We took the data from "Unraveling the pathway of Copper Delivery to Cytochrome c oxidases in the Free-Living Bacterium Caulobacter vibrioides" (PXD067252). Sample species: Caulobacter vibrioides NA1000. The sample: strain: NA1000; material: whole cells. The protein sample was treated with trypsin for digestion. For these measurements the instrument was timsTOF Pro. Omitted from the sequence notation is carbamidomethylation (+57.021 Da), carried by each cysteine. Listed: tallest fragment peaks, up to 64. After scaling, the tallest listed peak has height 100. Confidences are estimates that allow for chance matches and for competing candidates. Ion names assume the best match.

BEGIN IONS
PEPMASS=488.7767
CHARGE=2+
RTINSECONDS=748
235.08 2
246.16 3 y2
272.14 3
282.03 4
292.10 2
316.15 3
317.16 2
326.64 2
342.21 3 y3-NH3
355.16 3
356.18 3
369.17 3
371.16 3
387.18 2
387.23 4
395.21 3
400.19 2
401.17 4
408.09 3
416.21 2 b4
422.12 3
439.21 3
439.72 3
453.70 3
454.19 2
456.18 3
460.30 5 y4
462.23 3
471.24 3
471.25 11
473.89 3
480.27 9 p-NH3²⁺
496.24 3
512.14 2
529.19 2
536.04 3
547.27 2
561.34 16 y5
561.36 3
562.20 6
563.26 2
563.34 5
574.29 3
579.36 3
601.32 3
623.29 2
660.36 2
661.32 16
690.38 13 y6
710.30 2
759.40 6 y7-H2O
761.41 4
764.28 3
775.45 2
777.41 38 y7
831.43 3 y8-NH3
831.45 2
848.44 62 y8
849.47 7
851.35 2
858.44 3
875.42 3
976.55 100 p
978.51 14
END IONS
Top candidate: KASETTLAR
Assignment confidence: high
Matched intensity: 58%; Bond coverage: 6 of 8; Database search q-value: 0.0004; Source protein: P-type Zn(2+) transporter (CCNA_02811, A0A0H3CA19); Protein positions: 250-258; Organism: Caulobacter vibrioides